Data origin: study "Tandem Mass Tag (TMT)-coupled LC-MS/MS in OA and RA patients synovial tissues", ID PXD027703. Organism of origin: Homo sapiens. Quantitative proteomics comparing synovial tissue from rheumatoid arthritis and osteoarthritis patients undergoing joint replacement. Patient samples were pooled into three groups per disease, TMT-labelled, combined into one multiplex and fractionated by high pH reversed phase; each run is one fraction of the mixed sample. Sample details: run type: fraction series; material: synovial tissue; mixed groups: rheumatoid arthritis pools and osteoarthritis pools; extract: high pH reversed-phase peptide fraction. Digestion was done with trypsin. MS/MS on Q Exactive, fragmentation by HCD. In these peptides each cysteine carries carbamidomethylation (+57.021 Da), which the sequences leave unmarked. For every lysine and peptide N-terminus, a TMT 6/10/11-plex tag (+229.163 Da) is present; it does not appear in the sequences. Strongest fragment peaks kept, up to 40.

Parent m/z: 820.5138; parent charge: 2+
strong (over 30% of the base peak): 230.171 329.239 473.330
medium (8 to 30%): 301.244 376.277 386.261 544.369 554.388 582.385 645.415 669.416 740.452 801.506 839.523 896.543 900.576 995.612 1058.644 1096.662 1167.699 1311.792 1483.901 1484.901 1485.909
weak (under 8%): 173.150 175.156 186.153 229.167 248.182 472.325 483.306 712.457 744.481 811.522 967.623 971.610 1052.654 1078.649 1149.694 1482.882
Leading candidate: VGPVSAVGVTAPK
Match confidence: almost certain
Error: +3.4 ppm
Explained intensity: 87%
Backbone bonds with an ion: 11 of 12
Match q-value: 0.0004
From protein: Tenascin-X (TNXB, P22105)
Order not fixed by the main ion series: P3-V4
Ion assignments: 376.277: y1, 473.330: y2, 544.369: y3, 645.415: y4, 744.481: y5, 801.506: y6, 900.576: y7, 971.610: y8, 1058.644: y9, 1311.792: y12, 329.239: b1, 386.261: b2, 582.385: b4, 669.416: b5, 740.452: b6, 839.523: b7, 896.543: b8, 995.612: b9, 1096.662: b10, 1167.699: b11, 1078.649: b10-H2O, 1149.694: b11-H2O, 301.244: a1, 554.388: a4, 712.457: a6, 811.522: a7, 967.623: a9, 230.171: intact tag